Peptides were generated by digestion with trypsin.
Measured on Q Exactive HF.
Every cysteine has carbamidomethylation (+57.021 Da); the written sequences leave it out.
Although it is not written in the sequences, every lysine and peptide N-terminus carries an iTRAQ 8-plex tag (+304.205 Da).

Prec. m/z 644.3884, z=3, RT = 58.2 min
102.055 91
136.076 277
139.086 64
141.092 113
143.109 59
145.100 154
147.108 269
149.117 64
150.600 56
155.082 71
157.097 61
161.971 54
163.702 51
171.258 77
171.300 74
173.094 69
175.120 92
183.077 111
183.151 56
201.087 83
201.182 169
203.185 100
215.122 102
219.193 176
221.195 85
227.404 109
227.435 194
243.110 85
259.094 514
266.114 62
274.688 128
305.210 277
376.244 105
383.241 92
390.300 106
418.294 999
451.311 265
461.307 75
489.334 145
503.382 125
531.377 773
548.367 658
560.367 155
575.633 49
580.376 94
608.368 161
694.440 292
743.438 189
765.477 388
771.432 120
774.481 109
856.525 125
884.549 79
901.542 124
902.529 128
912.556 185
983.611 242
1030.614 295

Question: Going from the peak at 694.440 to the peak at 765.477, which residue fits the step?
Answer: Subtraction gives 71.037, which matches the residue mass of alanine (A) (71.037).

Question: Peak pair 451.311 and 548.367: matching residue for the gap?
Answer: The spacing comes out at 97.056. That corresponds to proline (P), residue mass 97.053.

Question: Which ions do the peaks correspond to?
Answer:
- 451.311: y1 +K
- 548.367: y2 +P
- 274.688: y2^2
- 418.294: b1 +L
- 531.377: b2 +L
- 694.440: b3 +Y
- 765.477: b4 +A
- 390.300: a1
- 503.382: a2
- 183.077: int. AE-H2O
- 201.087: int. AE
- 102.055: E immonium
- 136.076: Y immonium
- 305.210: whole tag

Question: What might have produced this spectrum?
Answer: LLYAFAEATVPK
Estimated confidence: 0.99

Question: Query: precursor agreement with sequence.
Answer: The theoretical m/z is 644.3869, which gives an error of +2.3 ppm.

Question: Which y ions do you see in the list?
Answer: y1 and y2.

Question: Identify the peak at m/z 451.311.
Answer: m/z 451.311 is labelled y1, which refers to the last residue (K), charge 1+.

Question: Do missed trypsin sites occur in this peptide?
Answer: No missed cleavages.